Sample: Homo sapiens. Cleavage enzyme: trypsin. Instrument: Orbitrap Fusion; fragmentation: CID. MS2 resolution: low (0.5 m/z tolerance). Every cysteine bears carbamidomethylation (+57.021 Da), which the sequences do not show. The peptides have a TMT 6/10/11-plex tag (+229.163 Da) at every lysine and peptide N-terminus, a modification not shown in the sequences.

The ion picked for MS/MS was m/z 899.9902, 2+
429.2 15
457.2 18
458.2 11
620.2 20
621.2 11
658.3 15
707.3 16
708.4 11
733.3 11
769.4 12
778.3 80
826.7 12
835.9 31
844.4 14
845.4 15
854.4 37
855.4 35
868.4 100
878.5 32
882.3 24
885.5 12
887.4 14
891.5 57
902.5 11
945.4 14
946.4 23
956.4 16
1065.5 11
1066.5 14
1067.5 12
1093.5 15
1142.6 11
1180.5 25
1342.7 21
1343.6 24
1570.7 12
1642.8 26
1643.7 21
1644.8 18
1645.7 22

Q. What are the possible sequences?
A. GGIYSHTPVSLGRPE (confidence 99%)

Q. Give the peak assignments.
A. 429.2 a3, 457.2 b3, 458.2 y4, 620.2 b4, 658.3 y6, 707.3 b5, 778.3 b13++, 844.4 b6, 854.4 y8, 945.4 b7, 1342.7 y12

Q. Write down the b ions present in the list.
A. b3, b4, b5, b6, b7 and b13.

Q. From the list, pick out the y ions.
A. y4, y6, y8 and y12.